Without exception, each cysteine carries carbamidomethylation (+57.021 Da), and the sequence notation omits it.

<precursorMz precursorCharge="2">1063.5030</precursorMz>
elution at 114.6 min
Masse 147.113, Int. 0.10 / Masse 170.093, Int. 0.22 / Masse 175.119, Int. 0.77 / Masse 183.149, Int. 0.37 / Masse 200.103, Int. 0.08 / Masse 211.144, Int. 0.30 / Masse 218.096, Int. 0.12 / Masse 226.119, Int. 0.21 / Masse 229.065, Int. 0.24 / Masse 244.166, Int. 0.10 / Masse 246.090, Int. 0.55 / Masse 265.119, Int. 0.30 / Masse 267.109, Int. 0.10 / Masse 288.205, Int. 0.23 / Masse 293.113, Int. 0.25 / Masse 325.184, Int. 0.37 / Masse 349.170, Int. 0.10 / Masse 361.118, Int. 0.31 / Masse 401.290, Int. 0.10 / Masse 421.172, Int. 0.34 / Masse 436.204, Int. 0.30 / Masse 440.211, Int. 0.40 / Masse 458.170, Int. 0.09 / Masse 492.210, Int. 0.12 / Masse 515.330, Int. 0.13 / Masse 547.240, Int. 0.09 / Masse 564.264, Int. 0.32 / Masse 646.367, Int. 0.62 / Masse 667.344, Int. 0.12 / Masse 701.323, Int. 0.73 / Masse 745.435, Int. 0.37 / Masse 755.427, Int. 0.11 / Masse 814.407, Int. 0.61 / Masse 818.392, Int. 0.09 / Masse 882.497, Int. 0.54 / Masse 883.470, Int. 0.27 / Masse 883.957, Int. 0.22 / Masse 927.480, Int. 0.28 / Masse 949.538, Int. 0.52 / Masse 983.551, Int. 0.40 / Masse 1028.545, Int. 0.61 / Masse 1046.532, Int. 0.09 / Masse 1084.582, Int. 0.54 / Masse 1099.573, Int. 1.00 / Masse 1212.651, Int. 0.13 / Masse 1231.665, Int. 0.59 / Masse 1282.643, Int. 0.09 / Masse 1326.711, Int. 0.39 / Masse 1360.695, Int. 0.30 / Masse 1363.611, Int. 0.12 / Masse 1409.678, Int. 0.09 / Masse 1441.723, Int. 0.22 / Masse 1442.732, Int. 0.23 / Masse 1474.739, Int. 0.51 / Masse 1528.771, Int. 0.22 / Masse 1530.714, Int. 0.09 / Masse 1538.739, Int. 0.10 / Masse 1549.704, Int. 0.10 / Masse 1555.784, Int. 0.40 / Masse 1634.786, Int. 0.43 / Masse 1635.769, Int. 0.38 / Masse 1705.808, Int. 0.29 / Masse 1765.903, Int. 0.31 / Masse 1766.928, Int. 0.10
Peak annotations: 175.119 -> y1, 646.367 -> y5, 1231.665 -> y10, 1084.582 -> y9, 882.497 -> y7, 1474.739 -> y12, 1634.786 -> y13, 983.551 -> y8, 745.435 -> y6, 421.172 -> b3, 265.119 -> a2, 1360.695 -> y11, 1705.808 -> y14, 293.113 -> b2, 288.205 -> y2, 515.330 -> y4, 492.210 -> b4, 401.290 -> y3
Call: YEQACNEFTTHVMNLLR
Confidence: 0.90
Alternative assignments: none in contention
PTMs: only the fixed ones; Chemical formula: C91H140N26O29S2; Monoisotopic mass: 2124.9721 Da; Precursor error: +9.1 ppm; Explained intensity: 36%; Bonds covered: 15 of 16; Residues the ladder does not order: Y1-E2

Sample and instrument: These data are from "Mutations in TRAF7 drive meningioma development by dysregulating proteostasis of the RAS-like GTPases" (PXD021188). Sample source (organism): Homo sapiens. Tryptic digests of meningeal cells; about 3 µg peptides on an Ultimate 3000 RSLCnano with in-house C18 column and 140 min gradient, coupled to a Q Exactive HF; data-dependent top-16 acquisition, positive mode, HCD. Sample details: material: primary meningeal cells; extract: tryptic digest, total proteome. The protease here was trypsin. The instrument was Q Exactive HF.